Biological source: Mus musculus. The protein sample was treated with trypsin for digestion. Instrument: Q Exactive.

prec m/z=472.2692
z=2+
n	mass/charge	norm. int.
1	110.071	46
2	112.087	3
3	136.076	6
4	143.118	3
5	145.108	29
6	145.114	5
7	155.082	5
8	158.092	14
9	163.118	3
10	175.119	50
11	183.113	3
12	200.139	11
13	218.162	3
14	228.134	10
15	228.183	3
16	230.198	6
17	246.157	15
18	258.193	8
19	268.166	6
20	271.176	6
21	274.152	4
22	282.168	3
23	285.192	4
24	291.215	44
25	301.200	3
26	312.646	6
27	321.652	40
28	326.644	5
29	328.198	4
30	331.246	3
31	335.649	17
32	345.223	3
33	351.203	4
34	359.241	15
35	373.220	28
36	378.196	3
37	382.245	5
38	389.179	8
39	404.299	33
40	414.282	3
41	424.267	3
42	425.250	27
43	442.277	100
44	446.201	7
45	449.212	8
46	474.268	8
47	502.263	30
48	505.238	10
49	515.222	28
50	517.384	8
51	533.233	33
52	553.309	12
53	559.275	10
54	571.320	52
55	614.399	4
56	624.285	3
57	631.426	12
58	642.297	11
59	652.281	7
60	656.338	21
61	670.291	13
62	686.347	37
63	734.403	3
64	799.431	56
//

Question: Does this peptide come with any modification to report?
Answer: Yes, the peptide bears an iTRAQ 4-plex tag on the N-terminus.

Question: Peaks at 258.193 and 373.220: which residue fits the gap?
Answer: The two peaks differ by 115.027; this matches aspartate (D), residue mass 115.027.

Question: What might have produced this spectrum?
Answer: (+144.10)-IDEPGLR, very high

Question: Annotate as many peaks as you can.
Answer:
y4: 442.28
y5: 571.32
y1: 175.12
y6: 686.35
b3: 502.26
whole tag: 145.11
b2: 373.22
y4-NH3: 425.25
b5: 656.34
y1-NH3: 158.09
y5-H2O: 553.31
a3: 474.27
b1: 258.19
int(PGL): 268.17
y2-NH3: 271.18
a1: 230.20
int(PG): 155.08
y3-NH3: 328.20
imm R-NH3: 112.09
y3: 345.22
y4-H2O: 424.27